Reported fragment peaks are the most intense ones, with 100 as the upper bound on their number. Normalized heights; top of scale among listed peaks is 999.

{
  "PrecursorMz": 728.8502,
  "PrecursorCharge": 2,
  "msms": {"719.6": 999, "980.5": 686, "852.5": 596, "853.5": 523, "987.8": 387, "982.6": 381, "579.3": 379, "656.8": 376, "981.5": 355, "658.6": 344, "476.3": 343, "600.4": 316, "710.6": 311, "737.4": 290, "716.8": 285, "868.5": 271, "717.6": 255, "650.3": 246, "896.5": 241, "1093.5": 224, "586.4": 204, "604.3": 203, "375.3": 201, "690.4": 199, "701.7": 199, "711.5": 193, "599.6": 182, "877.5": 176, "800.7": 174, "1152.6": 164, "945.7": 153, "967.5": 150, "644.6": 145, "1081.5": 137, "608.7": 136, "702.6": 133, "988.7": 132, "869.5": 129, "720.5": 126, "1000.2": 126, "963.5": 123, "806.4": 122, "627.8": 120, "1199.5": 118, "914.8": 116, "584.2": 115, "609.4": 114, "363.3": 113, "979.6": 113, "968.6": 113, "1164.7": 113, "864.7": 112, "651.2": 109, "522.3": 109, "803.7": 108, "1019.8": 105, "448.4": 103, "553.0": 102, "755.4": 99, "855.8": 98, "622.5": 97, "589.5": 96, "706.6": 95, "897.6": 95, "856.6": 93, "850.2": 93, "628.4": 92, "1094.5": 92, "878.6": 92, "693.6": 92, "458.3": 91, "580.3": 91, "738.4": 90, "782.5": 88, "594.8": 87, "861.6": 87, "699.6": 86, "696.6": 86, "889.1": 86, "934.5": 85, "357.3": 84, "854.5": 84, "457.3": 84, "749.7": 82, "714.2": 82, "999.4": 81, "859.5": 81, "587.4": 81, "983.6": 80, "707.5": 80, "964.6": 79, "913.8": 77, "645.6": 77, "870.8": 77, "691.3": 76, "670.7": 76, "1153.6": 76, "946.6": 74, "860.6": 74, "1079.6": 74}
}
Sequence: GSC(cam)GLEYTIDLTK - 95%
Molecular formula: C62H101N15O23S
Theoretical neutral mass: 1455.6915 Da
Matched intensity: 25%
Bond coverage: 7 of 12
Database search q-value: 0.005
Measured neutral mass: 1455.686 Da
Residues whose order the peaks leave open: G1-S2, G4-L5, D10-K13
Annotated peaks:
457.3,b5-H2O
458.3,y4-H2O
476.3,y4
589.5,y5
604.3,b6
656.8,y11^2
690.4,y6
691.3,y6 13C
719.6,p-H2O^2
853.5,y7
854.5,y7 13C
868.5,b8
869.5,b8 13C
982.6,y8
983.6,y8 13C
1152.6,y10
1153.6,y10 13C

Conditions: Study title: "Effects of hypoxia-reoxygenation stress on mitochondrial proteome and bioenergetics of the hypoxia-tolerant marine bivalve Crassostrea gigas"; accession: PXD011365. Taxon: Magallana gigas. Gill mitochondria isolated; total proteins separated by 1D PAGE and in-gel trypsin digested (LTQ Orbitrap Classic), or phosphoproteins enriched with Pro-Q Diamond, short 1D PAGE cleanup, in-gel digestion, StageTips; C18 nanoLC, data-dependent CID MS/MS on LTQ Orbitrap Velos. The digest was prepared with trypsin. Fragment tolerance: 0.5 m/z.